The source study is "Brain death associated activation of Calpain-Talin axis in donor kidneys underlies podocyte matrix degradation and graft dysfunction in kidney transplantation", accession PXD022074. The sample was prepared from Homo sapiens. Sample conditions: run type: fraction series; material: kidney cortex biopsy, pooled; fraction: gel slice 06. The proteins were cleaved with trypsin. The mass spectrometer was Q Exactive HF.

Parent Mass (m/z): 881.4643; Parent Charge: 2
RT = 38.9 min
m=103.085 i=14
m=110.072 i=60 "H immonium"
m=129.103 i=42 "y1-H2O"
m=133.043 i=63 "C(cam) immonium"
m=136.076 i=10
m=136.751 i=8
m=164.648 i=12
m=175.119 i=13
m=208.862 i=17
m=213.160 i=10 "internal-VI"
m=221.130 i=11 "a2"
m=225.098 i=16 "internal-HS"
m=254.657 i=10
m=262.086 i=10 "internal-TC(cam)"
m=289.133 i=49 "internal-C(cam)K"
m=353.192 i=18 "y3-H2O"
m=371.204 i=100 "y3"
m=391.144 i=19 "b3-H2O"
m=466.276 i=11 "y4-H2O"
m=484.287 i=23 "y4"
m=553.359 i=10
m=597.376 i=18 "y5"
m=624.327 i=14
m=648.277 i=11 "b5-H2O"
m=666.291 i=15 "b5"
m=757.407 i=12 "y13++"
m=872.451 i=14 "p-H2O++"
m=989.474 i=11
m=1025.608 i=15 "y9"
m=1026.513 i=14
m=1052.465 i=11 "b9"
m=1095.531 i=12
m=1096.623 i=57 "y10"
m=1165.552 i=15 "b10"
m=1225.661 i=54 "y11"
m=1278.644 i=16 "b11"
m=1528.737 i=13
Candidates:
1. FTC(cam)KEATDVIIIHSK (prob. 0.99)
Mods: carbamidomethylation on C3
Calculated mass: 1760.9131 Da
Mass error: +0.5 ppm
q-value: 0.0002
Order taken from the database: F1-T2, C3-K4, T7-V9, H13-K15